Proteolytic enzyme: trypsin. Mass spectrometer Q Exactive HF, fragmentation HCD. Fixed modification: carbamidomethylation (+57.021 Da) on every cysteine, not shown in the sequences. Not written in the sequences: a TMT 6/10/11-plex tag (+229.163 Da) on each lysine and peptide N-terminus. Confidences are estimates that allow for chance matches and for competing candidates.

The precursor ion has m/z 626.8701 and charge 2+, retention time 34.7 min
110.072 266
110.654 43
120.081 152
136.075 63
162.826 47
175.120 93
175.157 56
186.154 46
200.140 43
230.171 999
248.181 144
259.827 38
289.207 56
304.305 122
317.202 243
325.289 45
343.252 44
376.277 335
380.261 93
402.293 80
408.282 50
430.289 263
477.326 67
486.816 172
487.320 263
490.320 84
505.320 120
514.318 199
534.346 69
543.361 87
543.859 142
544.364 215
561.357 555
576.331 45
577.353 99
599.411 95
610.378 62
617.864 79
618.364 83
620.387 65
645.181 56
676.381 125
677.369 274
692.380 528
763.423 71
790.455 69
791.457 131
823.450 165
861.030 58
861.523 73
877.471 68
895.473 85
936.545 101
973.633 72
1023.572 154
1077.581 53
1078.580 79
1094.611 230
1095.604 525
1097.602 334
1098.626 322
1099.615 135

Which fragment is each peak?
m/z 376.277: y1 +K
m/z 490.320: y2 +N
m/z 561.357: y3 +A
m/z 676.381: y4 +D
m/z 823.450: y5 +F
m/z 936.545: y6 +L
m/z 317.202: b1 +S
m/z 430.289: b2 +L
m/z 577.353: b3 +F
m/z 692.380: b4 +D
m/z 763.423: b5 +A
m/z 877.471: b6 +N
m/z 289.207: a1
m/z 402.293: a2
m/z 617.864: precursor-H2O^2
m/z 618.364: precursor-NH3^2
m/z 120.081: imm(F)
m/z 230.171: cleaved tag

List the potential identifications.
SLFDANK, probability 0.99

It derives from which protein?
Structural maintenance of chromosomes flexible hinge domain containing 1 (Smchd1, A0A8I6GAU4), residues 1728 to 1734 (other genes whose proteins hold it: 1).

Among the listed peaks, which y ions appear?
y1, y2, y3, y4, y5 and y6.